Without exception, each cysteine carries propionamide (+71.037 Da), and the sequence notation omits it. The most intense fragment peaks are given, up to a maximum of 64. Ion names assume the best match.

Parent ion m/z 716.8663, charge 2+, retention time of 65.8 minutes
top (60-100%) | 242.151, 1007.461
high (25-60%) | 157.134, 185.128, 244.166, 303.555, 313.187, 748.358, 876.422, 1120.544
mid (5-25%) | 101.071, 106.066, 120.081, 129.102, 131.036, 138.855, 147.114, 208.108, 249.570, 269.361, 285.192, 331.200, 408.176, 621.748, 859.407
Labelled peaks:
y1 +K 147.114
y2 +P 244.166
y3 +S 331.200
y7 748.358
y8 +Q 876.422
y9 +M 1007.461
y10 +L 1120.544
b2 +AL 185.128
b3 +G 242.151
b4 +A 313.187
y1-H2O 129.102
y8-NH3 859.407
a2 157.134
a4 285.192
immonium Q 101.071
Assignment: ALGALMQAW(+31.99)AGSPK
P(correct): 0.85
Mods: dioxidation on W9; Elemental formula: C63H101N17O19S; Calculated monoisotopic mass: 1431.7180 Da; Precursor mass error: +0.0 ppm; Matched intensity: 76%; Cleavages seen: 9 of 13; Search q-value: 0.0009; Observed mass: 1431.718 Da; Order not fixed by the main ion series: A1-L2, A8-G11

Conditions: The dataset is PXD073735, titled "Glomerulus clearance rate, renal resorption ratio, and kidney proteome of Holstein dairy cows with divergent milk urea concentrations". The sample was taken from Bos taurus. Conditions of this sample: strain: German Holstein; material: kidney cortex and medulla; medium: total mixed ration, 15% crude protein. Proteins were proteolysed with trypsin. Measured on Q Exactive HF.